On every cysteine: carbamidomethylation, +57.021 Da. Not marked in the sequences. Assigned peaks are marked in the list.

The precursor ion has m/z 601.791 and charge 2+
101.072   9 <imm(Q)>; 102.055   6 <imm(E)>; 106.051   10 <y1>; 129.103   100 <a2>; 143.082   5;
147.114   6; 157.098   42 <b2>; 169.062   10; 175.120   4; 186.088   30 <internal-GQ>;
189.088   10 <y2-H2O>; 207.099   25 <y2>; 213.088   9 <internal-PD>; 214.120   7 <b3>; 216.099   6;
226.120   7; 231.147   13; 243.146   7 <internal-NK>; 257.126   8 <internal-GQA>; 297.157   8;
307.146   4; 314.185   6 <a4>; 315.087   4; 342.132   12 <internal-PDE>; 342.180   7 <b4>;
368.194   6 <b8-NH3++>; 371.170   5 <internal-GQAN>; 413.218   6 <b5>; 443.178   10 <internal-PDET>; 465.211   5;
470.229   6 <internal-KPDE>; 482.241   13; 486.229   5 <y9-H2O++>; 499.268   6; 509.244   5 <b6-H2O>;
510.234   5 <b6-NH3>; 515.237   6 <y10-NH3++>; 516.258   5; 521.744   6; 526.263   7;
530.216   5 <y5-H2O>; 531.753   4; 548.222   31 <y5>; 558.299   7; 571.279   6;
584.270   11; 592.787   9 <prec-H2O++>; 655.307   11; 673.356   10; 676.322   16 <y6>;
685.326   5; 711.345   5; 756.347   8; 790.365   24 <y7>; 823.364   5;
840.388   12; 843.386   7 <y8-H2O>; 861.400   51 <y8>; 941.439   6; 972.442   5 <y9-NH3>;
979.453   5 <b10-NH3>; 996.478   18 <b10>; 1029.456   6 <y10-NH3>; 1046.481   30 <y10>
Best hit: GVGQANKPDETS
Match probability: 99%
Modifications: none | Chemical formula: C48H79N15O21 | Theoretical neutral mass: 1201.5575 Da | Share of listed intensity explained: 73% | Cleavages seen: 8 of 11 | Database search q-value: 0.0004 | Peptide ends: one end was not made by the enzyme | Order not shown by the fragments: G1-V2, P8-E10

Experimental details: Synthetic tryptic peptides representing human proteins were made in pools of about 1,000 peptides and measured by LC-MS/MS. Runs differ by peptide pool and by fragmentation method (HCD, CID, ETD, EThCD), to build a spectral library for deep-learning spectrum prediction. The sample: run type: standard; material: synthetic tryptic peptide pool. Acquisition details: instrument Orbitrap Fusion ETD, fragmentation HCD. Material: synthetic peptides.